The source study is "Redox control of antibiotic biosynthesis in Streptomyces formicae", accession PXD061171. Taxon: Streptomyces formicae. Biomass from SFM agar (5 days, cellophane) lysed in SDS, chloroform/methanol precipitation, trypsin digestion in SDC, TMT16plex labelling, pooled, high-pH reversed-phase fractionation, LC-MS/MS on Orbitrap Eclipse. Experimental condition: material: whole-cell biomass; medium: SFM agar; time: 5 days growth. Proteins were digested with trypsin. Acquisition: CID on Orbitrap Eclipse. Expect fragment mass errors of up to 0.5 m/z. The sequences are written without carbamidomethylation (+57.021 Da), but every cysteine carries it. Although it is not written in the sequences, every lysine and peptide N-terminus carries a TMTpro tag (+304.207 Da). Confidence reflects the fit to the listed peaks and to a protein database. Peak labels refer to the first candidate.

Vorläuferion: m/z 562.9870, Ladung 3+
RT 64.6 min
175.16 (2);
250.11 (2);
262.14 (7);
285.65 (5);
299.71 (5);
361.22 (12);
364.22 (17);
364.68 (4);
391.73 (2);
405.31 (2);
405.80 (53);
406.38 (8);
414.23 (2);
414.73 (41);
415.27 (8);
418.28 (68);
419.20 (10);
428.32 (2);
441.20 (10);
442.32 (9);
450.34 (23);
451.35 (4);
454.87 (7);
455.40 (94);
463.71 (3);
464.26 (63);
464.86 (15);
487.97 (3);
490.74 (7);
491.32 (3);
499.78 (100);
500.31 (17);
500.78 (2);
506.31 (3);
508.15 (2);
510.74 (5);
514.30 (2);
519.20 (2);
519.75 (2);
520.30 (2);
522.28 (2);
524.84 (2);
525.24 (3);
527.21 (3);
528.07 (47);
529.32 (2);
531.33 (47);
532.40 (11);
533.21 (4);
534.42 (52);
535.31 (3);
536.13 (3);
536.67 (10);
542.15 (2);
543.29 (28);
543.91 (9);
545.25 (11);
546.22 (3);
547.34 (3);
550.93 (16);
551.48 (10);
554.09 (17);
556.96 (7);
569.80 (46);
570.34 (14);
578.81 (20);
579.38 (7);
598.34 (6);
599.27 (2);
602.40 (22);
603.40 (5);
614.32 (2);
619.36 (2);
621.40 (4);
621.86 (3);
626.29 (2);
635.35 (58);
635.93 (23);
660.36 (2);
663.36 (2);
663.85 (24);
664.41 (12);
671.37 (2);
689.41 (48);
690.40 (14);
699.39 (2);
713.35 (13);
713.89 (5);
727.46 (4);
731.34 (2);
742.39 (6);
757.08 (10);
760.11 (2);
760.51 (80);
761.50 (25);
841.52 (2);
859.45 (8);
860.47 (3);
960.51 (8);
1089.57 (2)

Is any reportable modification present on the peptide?
No, none.

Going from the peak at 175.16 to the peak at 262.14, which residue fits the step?
The residue matching the gap of 86.98 is serine (S), residue mass 87.03.

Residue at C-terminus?
Arginine, written R.

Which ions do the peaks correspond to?
y1: 175.16
y2: 262.14
y3: 361.22
y4: 418.28
y5: 531.33
y6: 602.40
y7: 689.41
y8: 760.51
y9: 859.45
y10: 960.51
y11: 1089.57
y11(2+): 545.25
b3: 598.34
b3(2+): 299.71
b4: 727.46
b4(2+): 364.22
b5(2+): 414.73
b6(2+): 464.26
b7(2+): 499.78
b8(2+): 543.29
b9(2+): 578.81
b10(2+): 635.35
b11(2+): 663.85
b12(2+): 713.35
b13(2+): 757.08
b8-H2O(2+): 534.42
b9-H2O(2+): 569.80
y4 13C: 419.20
y5 13C: 532.40
b3 13C: 599.27
y6 13C: 603.40
y7 13C: 690.40
y8 13C: 761.50
y9 13C: 860.47

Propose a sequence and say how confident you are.
HGVETVASALGVSR, confident, 99%

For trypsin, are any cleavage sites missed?
No missed sites.

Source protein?
Putative DNA-binding protein (KY5_6541, A0A291QIK7), residues 96 to 109; the same sequence is also encoded elsewhere (other genes: 1).

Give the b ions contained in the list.
b3, b4, b5, b6, b7, b8, b9, b10, b11, b12 and b13.

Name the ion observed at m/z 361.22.
The signal at m/z 361.22 is annotated y3: the last 3 residues (VSR), charge 1+.